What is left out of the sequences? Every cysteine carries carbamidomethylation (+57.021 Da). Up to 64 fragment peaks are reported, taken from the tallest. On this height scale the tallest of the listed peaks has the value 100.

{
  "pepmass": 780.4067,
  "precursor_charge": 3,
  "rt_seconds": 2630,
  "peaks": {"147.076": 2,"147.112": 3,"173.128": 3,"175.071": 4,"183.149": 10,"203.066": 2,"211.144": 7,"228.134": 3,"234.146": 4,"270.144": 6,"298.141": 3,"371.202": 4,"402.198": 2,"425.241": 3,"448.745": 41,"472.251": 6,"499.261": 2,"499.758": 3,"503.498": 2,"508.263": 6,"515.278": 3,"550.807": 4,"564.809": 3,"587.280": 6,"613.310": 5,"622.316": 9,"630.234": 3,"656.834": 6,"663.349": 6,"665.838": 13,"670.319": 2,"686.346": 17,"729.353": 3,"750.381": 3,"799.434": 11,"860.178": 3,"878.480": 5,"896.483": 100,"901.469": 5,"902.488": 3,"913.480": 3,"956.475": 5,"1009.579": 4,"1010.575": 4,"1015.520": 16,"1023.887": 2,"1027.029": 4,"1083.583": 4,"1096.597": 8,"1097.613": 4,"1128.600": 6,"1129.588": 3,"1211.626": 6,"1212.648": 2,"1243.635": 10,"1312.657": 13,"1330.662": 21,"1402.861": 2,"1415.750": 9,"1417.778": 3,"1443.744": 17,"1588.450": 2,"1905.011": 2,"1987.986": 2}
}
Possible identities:
  SSLNLRETNLDSLPLVDTHSK (confidence 90%)
Chemical formula: C99H167N29O36 | Calculated monoisotopic mass: 2338.2129 Da | Precursor error: -6.2 ppm | Bonds covered: 16 of 20 | Protein: Vimentin (VIM, P08670) | Position in protein: 419-439 | Protein's organism: Homo sapiens | Order not shown by the fragments: L3-N4, R6-T8
Peak assignments:
147.076 → a2
147.112 → y1
175.071 → b2
183.149 → internal LP-CO
203.066 → internal DS
211.144 → internal LP
228.134 → internal LN
234.146 → y2
270.144 → b3-H2O
371.202 → y3
402.198 → b4
425.241 → internal PLVD
448.745 → y8^2+
472.251 → y4
499.261 → b9-H2O^2+
499.758 → b9-NH3^2+
508.263 → b9^2+
515.278 → b5
564.809 → b10^2+
587.280 → y5
613.310 → b11-H2O^2+
622.316 → b11^2+
656.834 → b12-H2O^2+
663.349 → internal PLVDTH
665.838 → b12^2+
686.346 → y6
799.434 → y7
878.480 → y8-H2O
896.483 → y8
901.469 → b8
1009.579 → y9
1010.575 → y9 M+1
1015.520 → b9
1096.597 → y10
1128.600 → b10
1211.626 → y11
1243.635 → b11
1312.657 → b12-H2O
1330.662 → b12
1415.750 → a13
1443.744 → b13

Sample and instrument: The analysed material came from Homo sapiens. Fragment ions were generated by HCD.